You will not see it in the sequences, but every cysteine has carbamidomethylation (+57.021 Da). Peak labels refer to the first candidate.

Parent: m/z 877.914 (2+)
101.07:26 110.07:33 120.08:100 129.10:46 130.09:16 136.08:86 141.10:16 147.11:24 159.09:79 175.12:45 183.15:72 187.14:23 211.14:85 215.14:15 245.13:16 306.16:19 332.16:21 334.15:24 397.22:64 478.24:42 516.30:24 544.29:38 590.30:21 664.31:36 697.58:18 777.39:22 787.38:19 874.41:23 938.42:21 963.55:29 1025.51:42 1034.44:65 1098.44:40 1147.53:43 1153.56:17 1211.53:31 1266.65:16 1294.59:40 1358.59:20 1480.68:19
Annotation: y1 +R 175.12, y8 938.42, y9 +C 1098.44, y10 +I 1211.53, y11 +F 1358.59, b2 +PL 211.14, b3 +W 397.22, b4 +F 544.29, y7-CH4SO 787.38, y8-CH4SO 874.41, y9-CH4SO 1034.44, y10-CH4SO 1147.53, y11-CH4SO 1294.59, y12-CH4SO 1480.68, a2 183.15, int WF-CO 306.16, int WF 334.15, immonium Q 101.07, immonium F 120.08, immonium W 159.09
Call: PLWFICSGM(+15.99)GTQWR
Conf.: 95%
PTMs: oxidation on M9
Molecular formula: C80H115N21O20S2
Intensity explained: 61%
Bonds covered: 6 of 13
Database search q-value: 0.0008
Protein: Fatty acid synthase (FASN, P49327)
Taxon: Homo sapiens
Neutral mass: 1753.813 Da
Order taken from the database: P1-L2, S7-W13

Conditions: The sample was obtained from Homo sapiens. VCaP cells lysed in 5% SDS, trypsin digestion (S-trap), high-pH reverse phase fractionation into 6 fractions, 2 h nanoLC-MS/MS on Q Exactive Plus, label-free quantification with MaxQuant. Recorded for this sample: strain: VCaP; material: prostate cancer cell line. The proteins underwent trypsin digestion. The mass spectrometer used was Q Exactive Plus, with HCD as the fragmentation method.